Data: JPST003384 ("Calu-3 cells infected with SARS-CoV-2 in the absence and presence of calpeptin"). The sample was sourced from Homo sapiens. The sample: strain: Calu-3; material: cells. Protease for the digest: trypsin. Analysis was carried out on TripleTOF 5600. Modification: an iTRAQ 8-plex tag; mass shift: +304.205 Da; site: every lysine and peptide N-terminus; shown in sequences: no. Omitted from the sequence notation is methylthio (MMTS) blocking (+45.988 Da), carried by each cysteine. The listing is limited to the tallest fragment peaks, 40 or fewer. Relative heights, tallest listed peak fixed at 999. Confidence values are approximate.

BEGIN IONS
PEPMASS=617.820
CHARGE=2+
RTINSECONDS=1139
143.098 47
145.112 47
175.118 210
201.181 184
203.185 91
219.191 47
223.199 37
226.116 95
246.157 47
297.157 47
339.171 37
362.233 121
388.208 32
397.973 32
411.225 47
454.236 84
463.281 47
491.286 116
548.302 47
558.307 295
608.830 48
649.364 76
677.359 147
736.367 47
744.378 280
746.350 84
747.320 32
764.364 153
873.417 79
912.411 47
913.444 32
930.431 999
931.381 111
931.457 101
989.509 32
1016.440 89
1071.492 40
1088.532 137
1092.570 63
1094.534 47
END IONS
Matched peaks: 175.118 [y1]; 246.157 [y2]; 558.307 [y5]; 744.378 [y7]; 873.417 [y8]; 362.233 [b1]; 491.286 [b2]; 548.302 [b3]; 764.364 [b5]; 989.509 [b7]; 454.236 [y4-NH3]; 746.350 [b5-H2O]; 463.281 [a2]; 608.830 [precursor-H2O++]; 297.157 [internal-PQA]
Proposed peptides:
- GEGESPQAR (0.99)
Mods: only the fixed ones; Molecular formula: C43[13C]7H83N16[15N]O19; Intensity explained: 39%; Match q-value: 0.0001; Measured neutral mass: 1233.625 Da; Stretches of unproven order: P6-Q7